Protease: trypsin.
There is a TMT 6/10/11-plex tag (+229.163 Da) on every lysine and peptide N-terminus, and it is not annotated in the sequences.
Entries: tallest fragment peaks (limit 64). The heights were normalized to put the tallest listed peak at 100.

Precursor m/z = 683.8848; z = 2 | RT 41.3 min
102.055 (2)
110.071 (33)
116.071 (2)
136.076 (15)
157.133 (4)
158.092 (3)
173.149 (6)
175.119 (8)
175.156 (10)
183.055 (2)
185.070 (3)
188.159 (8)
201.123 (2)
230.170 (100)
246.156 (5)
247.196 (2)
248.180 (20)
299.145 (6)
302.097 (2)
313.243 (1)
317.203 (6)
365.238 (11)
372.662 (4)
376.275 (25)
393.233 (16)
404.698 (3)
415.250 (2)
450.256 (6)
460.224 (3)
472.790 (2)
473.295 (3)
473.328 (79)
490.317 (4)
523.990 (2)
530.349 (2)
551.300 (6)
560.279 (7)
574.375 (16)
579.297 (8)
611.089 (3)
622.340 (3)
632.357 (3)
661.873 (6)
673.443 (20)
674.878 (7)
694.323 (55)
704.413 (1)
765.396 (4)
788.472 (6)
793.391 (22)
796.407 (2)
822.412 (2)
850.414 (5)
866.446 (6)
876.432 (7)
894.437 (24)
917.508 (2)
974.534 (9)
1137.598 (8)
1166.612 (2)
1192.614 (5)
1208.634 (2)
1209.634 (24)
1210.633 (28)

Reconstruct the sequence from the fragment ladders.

Precursor (2+) at m/z 683.8848: neutral mass 1365.755 Da.

y series, reading in from the C-terminus, initial value water plus a proton (19.018):
y1 376.275: +357.257 = K(+229.16)
y2 473.328: +97.053 = P
y3 574.375: +101.047 = T
y4 673.443: +99.068 = V
y5 788.472: +115.029 = D
y6 917.508: +129.036 = E
y7 974.534: +57.026 = G
From the final y ion to the full peptide (MH+): 392.23 = Y with the terminal +229.16

From the N-terminus, the b series, with one proton (1.007) as its origin:
b1 393.233: +392.226 = Y with the terminal +229.16
b2 450.256: +57.023 = G
b3 579.297: +129.041 = E
b4 694.323: +115.026 = D
b5 793.391: +99.068 = V
b6 894.437: +101.046 = T
What remains between the final b ion and the whole peptide (MH+, less water)? 454.31 = a gap consistent with K(+229.16) + P

The peptide comes out as YGEDVTPK, calculated mass 1365.755 Da.

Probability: 0.99
Explained peaks:
* 376.275 = y1
* 473.328 = y2
* 574.375 = y3
* 673.443 = y4
* 788.472 = y5
* 917.508 = y6
* 974.534 = y7
* 393.233 = b1
* 450.256 = b2
* 579.297 = b3
* 694.323 = b4
* 793.391 = b5
* 894.437 = b6
* 876.432 = b6-H2O
* 365.238 = a1
* 551.300 = a3
* 765.396 = a5
* 866.446 = a6
* 674.878 = p-H2O^2+
* 201.123 = int. VT
* 302.097 = int. GED
* 102.055 = immonium E
* 136.076 = immonium Y
* 230.170 = whole tag